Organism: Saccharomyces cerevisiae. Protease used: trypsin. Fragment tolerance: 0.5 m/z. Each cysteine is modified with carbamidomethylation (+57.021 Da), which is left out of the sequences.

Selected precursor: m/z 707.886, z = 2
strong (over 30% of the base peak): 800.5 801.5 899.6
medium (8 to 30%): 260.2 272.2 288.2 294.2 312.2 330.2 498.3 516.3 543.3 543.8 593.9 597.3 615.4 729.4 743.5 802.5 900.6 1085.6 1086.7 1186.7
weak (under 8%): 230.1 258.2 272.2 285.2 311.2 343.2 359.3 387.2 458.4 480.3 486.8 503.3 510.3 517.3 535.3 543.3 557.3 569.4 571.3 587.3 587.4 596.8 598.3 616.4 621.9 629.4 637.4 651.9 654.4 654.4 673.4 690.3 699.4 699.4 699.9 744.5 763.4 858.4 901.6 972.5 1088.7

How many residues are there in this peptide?
Number of residues: 13.

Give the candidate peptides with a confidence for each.
EVTWVGNGNVLVK
ID confidence: confident
Lower-ranked matches: -

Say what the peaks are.
  312.2 b(3)-H2O
  330.2 b(3)
  359.3 y(3)
  458.4 y(4)
  498.3 b(4)-H2O
  516.3 b(4)
  517.3 b(4) isotope
  543.3 y(10)^2
  587.4 a(5)
  593.9 y(11)^2
  597.3 b(5)-H2O
  615.4 b(5)
  616.4 b(5) isotope
  629.4 y(6)
  654.4 b(6)-H2O
  743.5 y(7)
  744.5 y(7) isotope
  800.5 y(8)
  801.5 y(8) isotope
  899.6 y(9)
  900.6 y(9) isotope
  1085.6 y(10)
  1186.7 y(11)

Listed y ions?
y3, y4, y6, y7, y8, y9, y10 and y11.

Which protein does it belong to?
Dipeptidyl aminopeptidase B (DAP2, P18962), residues 334 to 346.

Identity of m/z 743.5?
The peak at m/z 743.5 is y(7): the last 7 residues (NGNVLVK), charge 1+.

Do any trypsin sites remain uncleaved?
Zero.